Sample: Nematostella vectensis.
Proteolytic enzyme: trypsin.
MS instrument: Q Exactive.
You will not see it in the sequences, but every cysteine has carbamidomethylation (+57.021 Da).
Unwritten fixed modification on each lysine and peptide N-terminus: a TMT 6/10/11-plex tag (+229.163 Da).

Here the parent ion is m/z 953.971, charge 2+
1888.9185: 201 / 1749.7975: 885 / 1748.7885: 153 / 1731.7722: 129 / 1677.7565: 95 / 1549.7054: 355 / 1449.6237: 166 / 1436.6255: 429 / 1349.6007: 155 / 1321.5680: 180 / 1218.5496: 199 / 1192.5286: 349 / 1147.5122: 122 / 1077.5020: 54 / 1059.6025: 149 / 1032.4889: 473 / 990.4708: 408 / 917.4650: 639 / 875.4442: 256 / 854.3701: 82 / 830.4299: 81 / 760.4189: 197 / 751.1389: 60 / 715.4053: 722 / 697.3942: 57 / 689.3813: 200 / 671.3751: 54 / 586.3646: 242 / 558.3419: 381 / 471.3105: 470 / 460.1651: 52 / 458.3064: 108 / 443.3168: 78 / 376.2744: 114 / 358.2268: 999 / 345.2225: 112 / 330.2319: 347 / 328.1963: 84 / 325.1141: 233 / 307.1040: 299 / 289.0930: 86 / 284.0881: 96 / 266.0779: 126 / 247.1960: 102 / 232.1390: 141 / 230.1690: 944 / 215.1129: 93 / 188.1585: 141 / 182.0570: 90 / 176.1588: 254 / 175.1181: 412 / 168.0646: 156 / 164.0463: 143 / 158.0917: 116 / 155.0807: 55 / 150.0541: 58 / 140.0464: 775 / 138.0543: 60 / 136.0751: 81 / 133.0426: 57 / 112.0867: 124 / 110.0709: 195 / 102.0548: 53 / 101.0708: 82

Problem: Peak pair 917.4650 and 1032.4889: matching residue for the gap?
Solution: The spacing of 115.0239 matches aspartate (D), whose residue mass is 115.0269.

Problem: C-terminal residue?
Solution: It is arginine (R).

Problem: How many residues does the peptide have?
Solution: 15 amino acid residues.

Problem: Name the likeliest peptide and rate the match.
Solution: QLSMADDSDEQLLGR 99%

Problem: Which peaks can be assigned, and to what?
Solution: {"101.0708": "Q immonium", "102.0548": "E immonium", "112.0867": "R-NH3 immonium", "158.0917": "y1-NH3", "175.1181": "y1", "215.1129": "y2-NH3", "230.1690": "whole tag", "232.1390": "y2", "328.1963": "y3-NH3", "330.2319": "a1", "345.2225": "y3", "358.2268": "b1", "443.3168": "a2", "458.3064": "y4", "460.1651": "int. SDEQ", "471.3105": "b2", "558.3419": "b3", "586.3646": "y5", "671.3751": "b4-H2O", "689.3813": "b4", "697.3942": "y6-H2O", "715.4053": "y6", "760.4189": "b5", "830.4299": "y7", "875.4442": "b6", "917.4650": "y8", "990.4708": "b7", "1032.4889": "y9", "1077.5020": "b8", "1147.5122": "y10", "1192.5286": "b9", "1218.5496": "y11", "1321.5680": "b10", "1349.6007": "y12", "1436.6255": "y13", "1449.6237": "b11", "1549.7054": "y14"}

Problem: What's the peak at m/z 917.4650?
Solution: m/z 917.4650 is identified as y8, representing the last 8 residues (SDEQLLGR), charge 1+.

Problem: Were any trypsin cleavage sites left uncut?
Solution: Zero.